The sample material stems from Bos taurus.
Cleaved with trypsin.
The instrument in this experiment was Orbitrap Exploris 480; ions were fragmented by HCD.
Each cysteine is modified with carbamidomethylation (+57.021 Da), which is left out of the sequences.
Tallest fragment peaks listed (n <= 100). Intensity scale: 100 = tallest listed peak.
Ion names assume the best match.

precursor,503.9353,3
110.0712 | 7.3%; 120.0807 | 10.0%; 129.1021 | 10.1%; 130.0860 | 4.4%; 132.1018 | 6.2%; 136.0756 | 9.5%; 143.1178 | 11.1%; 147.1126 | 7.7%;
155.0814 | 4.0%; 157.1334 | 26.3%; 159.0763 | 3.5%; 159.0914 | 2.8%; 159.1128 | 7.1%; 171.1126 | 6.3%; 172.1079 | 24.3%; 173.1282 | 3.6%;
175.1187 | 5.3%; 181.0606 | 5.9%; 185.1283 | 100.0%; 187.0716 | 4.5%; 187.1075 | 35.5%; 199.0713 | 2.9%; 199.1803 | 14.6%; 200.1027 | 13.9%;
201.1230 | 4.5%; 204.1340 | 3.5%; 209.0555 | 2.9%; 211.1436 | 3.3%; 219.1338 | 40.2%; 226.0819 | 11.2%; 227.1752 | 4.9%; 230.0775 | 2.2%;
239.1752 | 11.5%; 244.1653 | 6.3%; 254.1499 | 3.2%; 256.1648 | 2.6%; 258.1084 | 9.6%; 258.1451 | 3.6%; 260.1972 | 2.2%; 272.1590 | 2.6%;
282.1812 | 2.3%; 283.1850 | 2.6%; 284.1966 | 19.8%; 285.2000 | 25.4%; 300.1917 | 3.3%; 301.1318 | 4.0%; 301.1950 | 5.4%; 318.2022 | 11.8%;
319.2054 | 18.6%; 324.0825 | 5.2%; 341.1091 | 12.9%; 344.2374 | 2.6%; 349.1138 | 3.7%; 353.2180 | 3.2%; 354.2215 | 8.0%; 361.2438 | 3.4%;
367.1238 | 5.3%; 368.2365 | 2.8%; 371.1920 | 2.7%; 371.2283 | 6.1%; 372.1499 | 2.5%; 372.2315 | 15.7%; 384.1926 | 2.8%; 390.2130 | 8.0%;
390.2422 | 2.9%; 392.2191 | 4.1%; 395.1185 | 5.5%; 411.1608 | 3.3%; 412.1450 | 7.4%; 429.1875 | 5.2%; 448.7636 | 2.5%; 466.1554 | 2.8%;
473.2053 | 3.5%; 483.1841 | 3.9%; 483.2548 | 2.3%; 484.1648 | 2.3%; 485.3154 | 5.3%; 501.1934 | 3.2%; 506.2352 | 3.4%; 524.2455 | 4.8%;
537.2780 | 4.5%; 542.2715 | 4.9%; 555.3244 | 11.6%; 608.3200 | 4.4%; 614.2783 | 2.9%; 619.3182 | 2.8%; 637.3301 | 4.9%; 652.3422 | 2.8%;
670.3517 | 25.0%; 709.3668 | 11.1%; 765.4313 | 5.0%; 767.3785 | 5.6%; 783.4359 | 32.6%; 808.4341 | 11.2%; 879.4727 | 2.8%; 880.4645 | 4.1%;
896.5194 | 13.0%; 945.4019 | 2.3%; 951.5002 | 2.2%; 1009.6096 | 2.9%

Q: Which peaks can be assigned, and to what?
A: 110.07 = immonium H | 129.10 = y1-H2O | 130.09 = y1-NH3 | 147.11 = y1 | 226.08 = b2-H2O | 256.16 = internal AAL | 258.11 = internal DAA | 260.20 = y2 | 341.11 = b3-H2O | 361.24 = y3 | 371.19 = internal DAAL | 372.15 = internal NDAA | 392.22 = y7^2 | 411.16 = internal DGHT | 412.15 = b4-H2O | 448.76 = y8^2 | 483.18 = b5-H2O | 484.16 = b5-NH3 | 501.19 = b5 | 555.32 = y5 | 614.28 = b6 | 652.34 = y6-H2O | 670.35 = y6 | 765.43 = y7-H2O | 783.44 = y7 | 896.52 = y8 | 1009.61 = y9

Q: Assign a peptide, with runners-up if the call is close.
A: ENDAALIIDGHTLK - almost certain, 99%

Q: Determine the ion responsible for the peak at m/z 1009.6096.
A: It is y9 at m/z 1009.6096: the last 9 residues (LIIDGHTLK), charge 1+.

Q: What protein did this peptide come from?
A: Phospholipid-transporting ATPase IB (ATP8A2, C7EXK4), residues 717 to 730.

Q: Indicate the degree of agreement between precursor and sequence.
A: The error is +0.4 ppm relative to the theoretical m/z of 503.9351.

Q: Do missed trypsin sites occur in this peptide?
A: Zero missed sites.